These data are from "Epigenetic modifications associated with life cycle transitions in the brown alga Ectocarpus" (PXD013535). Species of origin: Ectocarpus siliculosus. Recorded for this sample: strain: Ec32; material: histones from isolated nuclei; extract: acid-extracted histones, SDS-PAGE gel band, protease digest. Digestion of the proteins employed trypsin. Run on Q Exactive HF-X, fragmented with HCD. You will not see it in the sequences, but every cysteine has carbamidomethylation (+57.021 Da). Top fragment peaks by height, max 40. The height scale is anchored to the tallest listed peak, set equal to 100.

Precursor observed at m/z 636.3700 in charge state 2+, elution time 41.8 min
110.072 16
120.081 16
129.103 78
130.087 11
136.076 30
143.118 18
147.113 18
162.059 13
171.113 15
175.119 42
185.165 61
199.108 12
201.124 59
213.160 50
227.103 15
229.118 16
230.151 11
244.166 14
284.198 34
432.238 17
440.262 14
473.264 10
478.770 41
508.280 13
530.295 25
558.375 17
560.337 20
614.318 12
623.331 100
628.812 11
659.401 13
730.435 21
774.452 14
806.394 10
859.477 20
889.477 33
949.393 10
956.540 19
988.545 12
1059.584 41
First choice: LVAVDTDGVRVK - 99%
Mods: none
Monoisotopic mass: 1270.7245 Da
Precursor error: +0.7 ppm
Cleavages seen: 6 of 11
From protein: FtsH protease (FTSH, D8LBE1)
Residues: 155-166
Neutral mass: 1270.725 Da
Peak identities: {"y1-H2O": 129.103, "y1-NH3": 130.087, "y1": 147.113, "a2": 185.165, "b2": 213.160, "b3": 284.198, "y10++": 530.295, "y5": 558.375, "y7": 774.452, "y8": 889.477, "y9": 988.545, "y10": 1059.584}
Apparently also in the isolation window: DLTKDM(ox)NDPEAVKWAR, 3+, precursor 635.64. Ions: y1 175.119, b2 229.118, y3 432.238, y5 659.401, y6 730.435, y7 859.477, b8 949.393, y8 956.540